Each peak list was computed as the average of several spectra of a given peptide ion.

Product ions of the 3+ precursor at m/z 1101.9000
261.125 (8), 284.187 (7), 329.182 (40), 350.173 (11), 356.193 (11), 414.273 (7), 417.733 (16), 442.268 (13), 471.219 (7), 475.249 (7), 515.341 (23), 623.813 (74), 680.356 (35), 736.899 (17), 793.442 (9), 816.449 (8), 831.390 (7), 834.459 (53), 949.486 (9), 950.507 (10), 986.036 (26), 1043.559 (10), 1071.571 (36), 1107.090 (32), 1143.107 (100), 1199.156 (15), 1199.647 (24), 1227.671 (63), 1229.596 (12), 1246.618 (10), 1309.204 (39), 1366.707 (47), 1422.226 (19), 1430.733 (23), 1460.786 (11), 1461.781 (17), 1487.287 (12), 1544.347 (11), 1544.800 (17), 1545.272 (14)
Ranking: {"TLN[Deamidated]LQ[Deamidated]DYGIAAGNSANLIILPAEN[Deamidated]GFDALRR": "75%", "TLNLQ[Deamidated]DYGIAAGN[Deamidated]SANLIILPAEN[Deamidated]GFDALRR": "15%", "TLN[Deamidated]LQDYGIAAGN[Deamidated]SANLIILPAEN[Deamidated]GFDALRR": "10%"}
The site of the modification is ambiguous.
Source protein: Cytosine deaminase (codA, P25524)
Interpreted peaks (first sequence):
m/z 417.733: y7²⁺
m/z 475.249: y8²⁺
m/z 515.341: y4
m/z 623.813: y11²⁺
m/z 680.356: y12²⁺
m/z 736.899: y13²⁺
m/z 793.442: y14²⁺
m/z 816.449: y7-H2O
m/z 834.459: y7
m/z 949.486: y8
m/z 986.036: y18²⁺
m/z 1071.571: y20²⁺
m/z 1107.090: y21²⁺
m/z 1199.156: y23²⁺
m/z 1199.647: y23²⁺ iso1
m/z 1227.671: y24²⁺
m/z 1229.596: y11-NH3
m/z 1246.618: y11
m/z 1309.204: y25²⁺
m/z 1366.707: y26²⁺
m/z 1422.226: y27-H2O²⁺
m/z 1545.272: y29²⁺

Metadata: The sample originates from Escherichia coli. The experiment used HCD for fragmentation.